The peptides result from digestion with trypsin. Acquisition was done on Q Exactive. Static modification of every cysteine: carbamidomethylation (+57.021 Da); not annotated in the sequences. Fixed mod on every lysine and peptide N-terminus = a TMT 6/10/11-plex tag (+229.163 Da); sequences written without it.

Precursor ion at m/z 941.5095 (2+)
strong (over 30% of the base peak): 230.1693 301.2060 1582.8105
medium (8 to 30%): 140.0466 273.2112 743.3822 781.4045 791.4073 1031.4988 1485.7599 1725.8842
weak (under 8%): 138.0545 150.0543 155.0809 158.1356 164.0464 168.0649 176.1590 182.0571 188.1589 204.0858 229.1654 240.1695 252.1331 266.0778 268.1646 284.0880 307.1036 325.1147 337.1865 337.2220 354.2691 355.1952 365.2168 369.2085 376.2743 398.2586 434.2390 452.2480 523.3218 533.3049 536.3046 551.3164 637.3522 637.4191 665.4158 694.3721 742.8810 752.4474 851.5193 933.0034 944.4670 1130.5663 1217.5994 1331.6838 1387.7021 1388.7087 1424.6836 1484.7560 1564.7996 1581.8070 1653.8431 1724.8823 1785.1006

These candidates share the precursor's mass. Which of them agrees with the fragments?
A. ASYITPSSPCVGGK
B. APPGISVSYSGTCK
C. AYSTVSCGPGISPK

B (APPGISVSYSGTCK). Matched b and y ions: 4 for A, 19 for B and 4 for C.

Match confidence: secure
Fragment annotation:
| m/z | ion |
|---|---|
| 230.1693 | tag ion |
| 252.1331 | internal PPG |
| 268.1646 | internal PGI |
| 273.2112 | a1 |
| 301.2060 | b1 |
| 355.1952 | internal PGIS |
| 365.2168 | internal PPGI |
| 376.2743 | y1 |
| 398.2586 | b2 |
| 452.2480 | internal PPGIS |
| 536.3046 | y2 |
| 551.3164 | internal PPGISV |
| 637.3522 | y3 |
| 637.4191 | a5 |
| 665.4158 | b5 |
| 694.3721 | y4 |
| 742.8810 | y12++ |
| 752.4474 | b6 |
| 781.4045 | y5 |
| 791.4073 | y13++ |
| 851.5193 | b7 |
| 944.4670 | y6 |
| 1031.4988 | y7 |
| 1130.5663 | y8 |
| 1217.5994 | y9 |
| 1387.7021 | y11 |
| 1484.7560 | y12 |
| 1581.8070 | y13 |